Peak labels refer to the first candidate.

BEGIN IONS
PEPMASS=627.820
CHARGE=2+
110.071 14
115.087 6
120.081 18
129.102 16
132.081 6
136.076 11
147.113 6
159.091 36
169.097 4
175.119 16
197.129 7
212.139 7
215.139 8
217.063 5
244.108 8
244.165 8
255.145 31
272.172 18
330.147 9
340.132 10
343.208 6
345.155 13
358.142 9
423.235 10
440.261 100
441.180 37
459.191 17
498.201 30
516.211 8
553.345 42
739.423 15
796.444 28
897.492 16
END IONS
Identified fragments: 159.091 is immonium W | 169.097 is PA internal | 175.119 is y1 | 197.129 is TI-H2O internal | 215.139 is TI internal | 217.063 is a2 | 244.108 is GW internal | 255.145 is y2-NH3 | 272.172 is y2 | 330.147 is a3 | 340.132 is b3-H2O | 343.208 is y3 | 345.155 is TGW internal | 358.142 is b3 | 423.235 is y4-NH3 | 440.261 is y4 | 441.180 is b4-H2O | 459.191 is b4 | 498.201 is b5-H2O | 516.211 is b5 | 553.345 is y5 | 739.423 is y6 | 796.444 is y7 | 897.492 is y8
Candidate peptides:
- C[Pyro-carbamidomethyl]TITGWIPAPR	70%

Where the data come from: Species sampled: Rattus norvegicus. Sample details: method: nanoLC-MS/MS, data-dependent acquisition, label-free. Digestion was done with trypsin.